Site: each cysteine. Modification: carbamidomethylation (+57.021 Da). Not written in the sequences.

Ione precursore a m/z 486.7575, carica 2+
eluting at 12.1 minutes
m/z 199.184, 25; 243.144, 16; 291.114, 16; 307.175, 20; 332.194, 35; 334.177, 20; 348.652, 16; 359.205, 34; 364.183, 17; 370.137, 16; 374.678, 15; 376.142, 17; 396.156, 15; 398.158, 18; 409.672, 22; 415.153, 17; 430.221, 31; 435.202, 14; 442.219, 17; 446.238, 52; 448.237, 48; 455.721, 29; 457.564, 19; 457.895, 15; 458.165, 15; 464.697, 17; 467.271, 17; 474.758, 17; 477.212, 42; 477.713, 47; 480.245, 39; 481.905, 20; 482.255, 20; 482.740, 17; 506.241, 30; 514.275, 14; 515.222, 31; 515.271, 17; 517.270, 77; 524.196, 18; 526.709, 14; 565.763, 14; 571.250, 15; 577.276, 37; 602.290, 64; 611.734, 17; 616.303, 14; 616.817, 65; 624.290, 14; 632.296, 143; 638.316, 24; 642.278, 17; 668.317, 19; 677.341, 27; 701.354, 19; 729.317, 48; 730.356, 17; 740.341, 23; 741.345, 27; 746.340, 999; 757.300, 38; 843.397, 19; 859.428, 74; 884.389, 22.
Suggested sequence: LINDANAGGK
ID confidence: 99%
Competing matches: none found
Precursor error: -3.2 ppm | Share of listed intensity explained: 55% | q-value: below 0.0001 | Neutral mass: 971.500 Da | Order not fixed by the main ion series: A7-K10
Fragment assignments:
* 746.340 = y8
* 632.296 = y7
* 517.270 = y6
* 859.428 = y9
* 446.238 = y5
* 729.317 = y8-NH3
* 332.194 = y4
* 430.221 = y9^2
* 199.184 = a2
* 243.144 = y3-H2O
* 624.290 = b6-NH3

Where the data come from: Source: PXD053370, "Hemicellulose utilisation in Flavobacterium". Biological source: Flavobacterium sp. F52. Sample conditions: material: whole cells; medium: minimal A medium with glucose. Protease: trypsin. The spectra were recorded on Orbitrap Fusion.